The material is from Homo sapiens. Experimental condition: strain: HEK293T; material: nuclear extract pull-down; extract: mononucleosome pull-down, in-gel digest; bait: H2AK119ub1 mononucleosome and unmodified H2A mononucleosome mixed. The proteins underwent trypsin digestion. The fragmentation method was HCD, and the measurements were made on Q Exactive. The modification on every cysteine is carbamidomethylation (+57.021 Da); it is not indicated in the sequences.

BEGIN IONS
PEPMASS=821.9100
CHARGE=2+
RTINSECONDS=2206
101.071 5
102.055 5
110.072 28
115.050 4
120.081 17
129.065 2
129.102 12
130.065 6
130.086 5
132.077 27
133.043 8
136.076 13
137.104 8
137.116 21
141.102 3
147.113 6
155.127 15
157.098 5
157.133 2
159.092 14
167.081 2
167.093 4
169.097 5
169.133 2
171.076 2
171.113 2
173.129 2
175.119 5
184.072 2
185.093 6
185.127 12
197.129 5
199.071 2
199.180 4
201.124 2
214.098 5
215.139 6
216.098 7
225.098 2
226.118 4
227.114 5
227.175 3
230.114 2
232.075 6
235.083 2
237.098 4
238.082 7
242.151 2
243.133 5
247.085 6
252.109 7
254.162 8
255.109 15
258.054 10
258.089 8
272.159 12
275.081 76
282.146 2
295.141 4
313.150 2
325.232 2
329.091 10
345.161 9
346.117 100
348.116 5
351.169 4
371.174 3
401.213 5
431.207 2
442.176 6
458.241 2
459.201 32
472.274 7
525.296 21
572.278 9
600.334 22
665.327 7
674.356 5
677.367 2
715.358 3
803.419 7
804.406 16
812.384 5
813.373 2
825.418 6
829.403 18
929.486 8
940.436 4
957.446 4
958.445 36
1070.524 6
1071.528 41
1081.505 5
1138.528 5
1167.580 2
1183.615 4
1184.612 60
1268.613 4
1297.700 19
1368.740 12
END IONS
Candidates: {"NCAILIENDQSISR(+10)": 0.99}
Modified residues: a heavy SILAC label on R14
Elemental formula: C60[13C]6H113N17[15N]4O25S
Error: +2.1 ppm
Matched intensity: 56%
Order not shown by the fragments: N1-C2, S11-I12
Assignments: {"185.127": "y1", "272.159": "y2", "472.274": "y4", "600.334": "y5", "715.358": "y6", "829.403": "y7", "958.445": "y8", "1071.528": "y9", "1184.612": "y10", "1297.700": "y11", "1368.740": "y12", "275.081": "b2", "346.117": "b3", "459.201": "b4", "812.384": "y7-NH3", "940.436": "y8-H2O", "1167.580": "y10-NH3", "258.054": "b2-NH3", "329.091": "b3-NH3", "442.176": "b4-NH3", "247.085": "a2", "431.207": "a4", "173.129": "int(SI-CO)", "199.180": "int(IL-CO)", "201.124": "int(SI)", "215.139": "int(IE-CO)", "216.098": "int(QS)", "227.175": "int(IL)", "232.075": "int(CA)", "243.133": "int(IE)", "345.161": "int(CAI)", "458.241": "int(CAIL)", "101.071": "imm Q", "102.055": "imm E", "133.043": "imm C(cam)"}